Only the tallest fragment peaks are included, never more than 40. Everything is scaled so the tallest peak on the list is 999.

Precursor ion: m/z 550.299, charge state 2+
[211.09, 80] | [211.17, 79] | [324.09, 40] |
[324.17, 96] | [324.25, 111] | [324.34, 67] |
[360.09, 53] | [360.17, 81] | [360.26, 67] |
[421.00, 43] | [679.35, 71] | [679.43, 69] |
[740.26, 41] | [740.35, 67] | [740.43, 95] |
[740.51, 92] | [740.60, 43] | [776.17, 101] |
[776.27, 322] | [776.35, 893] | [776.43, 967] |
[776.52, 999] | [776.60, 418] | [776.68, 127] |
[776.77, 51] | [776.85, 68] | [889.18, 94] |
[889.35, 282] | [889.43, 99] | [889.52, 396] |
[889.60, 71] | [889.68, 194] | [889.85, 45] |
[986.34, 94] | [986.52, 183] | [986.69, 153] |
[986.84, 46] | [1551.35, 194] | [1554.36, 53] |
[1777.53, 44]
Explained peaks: 211.09 -> b2; 324.25 -> b3; 360.17 -> y3; 679.35 -> y6; 740.43 -> b7; 776.52 -> y7; 889.52 -> y8; 986.52 -> y9
Putative peptide: LPLPGFDQGR (near certain)
Mods: none
Molecular formula: C50H78N14O14
Intensity explained: 28%
Neutral mass: 1098.583 Da
Stretches of unproven order: G5-D7, Q8-R10

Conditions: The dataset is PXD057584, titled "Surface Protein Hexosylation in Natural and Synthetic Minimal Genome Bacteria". Species listed for the study: Mycoplasmoides genitalium G37 and Mycoplasma mycoides subsp. capri str. GM12. Experimental condition: strain: JCVI-Syn3A; material: membrane-enriched cell fraction; genotype: synthetic minimal genome; medium: SP4 medium with 3 mg/mL maltose; time: stationary phase; extract: trypsin/Lys-C digest, C18 cleanup. Digestion enzyme: trypsin. Mass spectrometer: LTQ Orbitrap Velos Pro. Low-resolution MS/MS; allow 0.5 m/z on fragment masses.